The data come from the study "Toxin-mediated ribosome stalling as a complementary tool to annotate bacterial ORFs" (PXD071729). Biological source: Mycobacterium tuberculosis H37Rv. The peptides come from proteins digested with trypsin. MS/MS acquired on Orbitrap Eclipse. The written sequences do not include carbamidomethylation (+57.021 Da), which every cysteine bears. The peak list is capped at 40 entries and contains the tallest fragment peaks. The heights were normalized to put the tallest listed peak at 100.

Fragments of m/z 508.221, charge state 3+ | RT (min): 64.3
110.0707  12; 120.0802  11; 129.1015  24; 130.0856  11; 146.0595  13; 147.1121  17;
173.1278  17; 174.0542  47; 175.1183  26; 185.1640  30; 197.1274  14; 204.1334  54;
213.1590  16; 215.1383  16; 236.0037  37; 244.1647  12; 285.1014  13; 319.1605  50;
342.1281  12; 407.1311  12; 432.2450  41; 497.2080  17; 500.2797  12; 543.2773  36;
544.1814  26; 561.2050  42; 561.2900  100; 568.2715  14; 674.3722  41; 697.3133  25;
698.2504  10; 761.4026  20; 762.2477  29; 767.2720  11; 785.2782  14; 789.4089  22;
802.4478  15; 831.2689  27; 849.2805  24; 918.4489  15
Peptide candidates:
#1 HM(+15.99)GSDW(+31.99)SIEIDGK: high
Mods: oxidation on M2 and dioxidation on W6; Elemental formula: C63H95N17O25S; Intensity explained: 56%; Measured neutral mass: 1521.641 Da; Order taken from the database: H1-M2, G3-D5
Ions assigned:
imm(H): 110.0707
y1-H2O: 129.1015
y1-NH3: 130.0856
y1: 147.1121
y2: 204.1334
b2: 285.1014
y3: 319.1605
y4: 432.2450
y5-H2O: 543.2773
b5: 544.1814
y5: 561.2900
y6: 674.3722
b6-CH4SO: 698.2504
y7: 761.4026
b6: 762.2477
b7-CH4SO: 785.2782
b7-H2O: 831.2689
b7: 849.2805